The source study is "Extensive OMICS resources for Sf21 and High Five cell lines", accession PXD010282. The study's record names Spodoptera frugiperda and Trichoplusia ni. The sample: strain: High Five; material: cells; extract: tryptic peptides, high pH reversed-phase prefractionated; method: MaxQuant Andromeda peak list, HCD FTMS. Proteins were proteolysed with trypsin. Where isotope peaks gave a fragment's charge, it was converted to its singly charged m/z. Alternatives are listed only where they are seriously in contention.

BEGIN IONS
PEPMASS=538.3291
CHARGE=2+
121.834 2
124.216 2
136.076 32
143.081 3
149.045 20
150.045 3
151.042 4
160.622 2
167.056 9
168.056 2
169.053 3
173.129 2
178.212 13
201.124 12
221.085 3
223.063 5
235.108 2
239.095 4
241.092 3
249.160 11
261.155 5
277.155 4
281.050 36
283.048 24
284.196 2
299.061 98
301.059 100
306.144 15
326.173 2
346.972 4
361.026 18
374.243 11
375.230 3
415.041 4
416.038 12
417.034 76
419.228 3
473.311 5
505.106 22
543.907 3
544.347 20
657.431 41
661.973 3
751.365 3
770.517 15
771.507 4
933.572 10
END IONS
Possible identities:
1) AAYLLAVLGGK	99%
PTMs: none; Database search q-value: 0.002; Observed mass: 1074.644 Da
Peaks accounted for: 136.076 imm. Y | 143.081 b(2) | 261.155 y(3) | 284.196 int. LAV | 306.144 b(3) | 374.243 y(4) | 419.228 b(4) | 473.311 y(5) | 544.347 y(6) | 657.431 y(7) | 770.517 y(8) | 933.572 y(9)